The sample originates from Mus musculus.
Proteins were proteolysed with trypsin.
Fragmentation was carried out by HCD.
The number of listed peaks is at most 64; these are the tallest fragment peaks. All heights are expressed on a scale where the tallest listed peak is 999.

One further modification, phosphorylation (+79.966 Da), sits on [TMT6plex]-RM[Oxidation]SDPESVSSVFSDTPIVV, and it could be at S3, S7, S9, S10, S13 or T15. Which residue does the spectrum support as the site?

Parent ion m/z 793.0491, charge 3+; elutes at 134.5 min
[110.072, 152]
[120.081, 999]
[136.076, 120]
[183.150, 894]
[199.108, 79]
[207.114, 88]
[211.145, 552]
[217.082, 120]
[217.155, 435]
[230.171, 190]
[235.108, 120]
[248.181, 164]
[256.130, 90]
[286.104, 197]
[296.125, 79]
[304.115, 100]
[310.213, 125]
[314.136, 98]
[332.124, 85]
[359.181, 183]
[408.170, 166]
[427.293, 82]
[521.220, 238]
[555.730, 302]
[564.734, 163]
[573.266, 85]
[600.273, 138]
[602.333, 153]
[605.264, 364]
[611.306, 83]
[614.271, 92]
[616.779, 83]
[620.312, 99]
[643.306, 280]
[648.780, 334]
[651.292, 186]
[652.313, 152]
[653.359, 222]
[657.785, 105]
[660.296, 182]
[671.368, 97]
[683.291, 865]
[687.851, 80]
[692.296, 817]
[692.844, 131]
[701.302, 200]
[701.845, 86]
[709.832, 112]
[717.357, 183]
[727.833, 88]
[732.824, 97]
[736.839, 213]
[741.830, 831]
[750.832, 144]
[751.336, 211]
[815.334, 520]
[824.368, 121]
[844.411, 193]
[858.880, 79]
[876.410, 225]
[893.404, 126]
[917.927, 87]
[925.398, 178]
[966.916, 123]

The site is S3: [TMT6plex]-RM[Oxidation]S[Phospho]DPESVSSVFSDTPIVV. S3, not S7, is consistent with b4++ at 408.170, b6++ at 521.220 and b4+ at 815.334. Checked against b4++ at 408.170, b6++ at 521.220 and b4+ at 815.334: S3 fits, no fit for S9. With the modification on S3 there is a fit to b4++ at 408.170, b6++ at 521.220 and b4+ at 815.334; with it on S10 there is not.

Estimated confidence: 99%
Fragment ions:
120.081 → imm F
183.150 → int PI-CO
199.108 → int TP
207.114 → int FS-CO
211.145 → int PI
217.082 → int ES
217.155 → y2+
230.171 → tag ion
235.108 → int FS
286.104 → int SDT-H2O
296.125 → int PES-H2O
304.115 → int SDT
310.213 → int PIV
314.136 → int PES
359.181 → b4-H3PO4++
408.170 → b4++
427.293 → y4+
521.220 → b6++
555.730 → b7-H2O++
564.734 → b7++
602.333 → b3-H3PO4+
605.264 → b8-H2O++
614.271 → b8++
648.780 → b9-H2O++
652.313 → b10-H3PO4++
657.785 → b9++
692.296 → b10-H2O++
701.302 → b10++
701.845 → b11-H3PO4++
717.357 → b4-H3PO4+
741.830 → b11-H2O++
750.832 → b11++
751.336 → b4-CH4SO+
815.334 → b4+
824.368 → b12++
858.880 → b13-H2O++
876.410 → b14-H3PO4++
925.398 → b14++
966.916 → b15-H2O++